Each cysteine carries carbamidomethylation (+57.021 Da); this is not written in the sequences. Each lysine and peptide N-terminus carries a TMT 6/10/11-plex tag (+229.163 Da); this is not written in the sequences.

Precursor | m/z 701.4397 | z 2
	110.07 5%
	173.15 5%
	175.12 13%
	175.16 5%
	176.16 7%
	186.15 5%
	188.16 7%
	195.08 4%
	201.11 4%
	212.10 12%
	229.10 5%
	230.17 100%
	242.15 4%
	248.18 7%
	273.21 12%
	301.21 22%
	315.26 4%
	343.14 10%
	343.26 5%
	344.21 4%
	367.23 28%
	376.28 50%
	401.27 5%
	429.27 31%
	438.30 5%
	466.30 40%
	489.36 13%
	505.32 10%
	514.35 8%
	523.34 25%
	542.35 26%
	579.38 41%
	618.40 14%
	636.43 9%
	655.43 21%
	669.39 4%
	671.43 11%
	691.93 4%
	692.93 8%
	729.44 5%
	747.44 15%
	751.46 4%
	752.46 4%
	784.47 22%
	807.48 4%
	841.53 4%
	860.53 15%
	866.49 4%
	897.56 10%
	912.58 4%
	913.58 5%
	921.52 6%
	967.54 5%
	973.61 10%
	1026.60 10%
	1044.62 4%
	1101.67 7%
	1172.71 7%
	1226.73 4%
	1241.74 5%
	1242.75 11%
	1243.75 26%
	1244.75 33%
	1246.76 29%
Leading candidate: AQLLELEK (high)
PTMs: only the fixed ones; Molecular formula: C58[13C]8H114N12[15N]2O18; Calculated mass: 1400.8645 Da; Matched intensity: 47%; Bonds covered: 7 of 7; Protein: Pancreas/duodenum homeobox protein 1 (Pdx1, P52947); Residues: 156-163; Precursor neutral mass: 1400.865 Da
Labelled peaks: 230.17 -> intact tag; 376.28 -> y1; 429.27 -> b2; 542.35 -> b3; 301.21 -> b1; 784.47 -> b5; 655.43 -> b4; 860.53 -> y5; 747.44 -> y4; 618.40 -> y3; 273.21 -> a1; 973.61 -> y6; 897.56 -> b6; 505.32 -> y2; 1026.60 -> b7; 692.93 -> parent-NH3 2+; 514.35 -> a3; 1101.67 -> y7; 401.27 -> a2; 729.44 -> y4-H2O

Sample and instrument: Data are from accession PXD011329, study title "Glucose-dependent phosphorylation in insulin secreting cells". The sample originates from Rattus norvegicus. Experimental condition: strain: INS-1E; material: cell lysate; medium: Krebs-Ringer bicarbonate HEPES buffer; multiplexed conditions: high glucose 16.7 mM and low glucose 2.5 mM at 5, 30 and 60 min. Protein cleavage by trypsin. Analysis was carried out on LTQ Orbitrap Elite.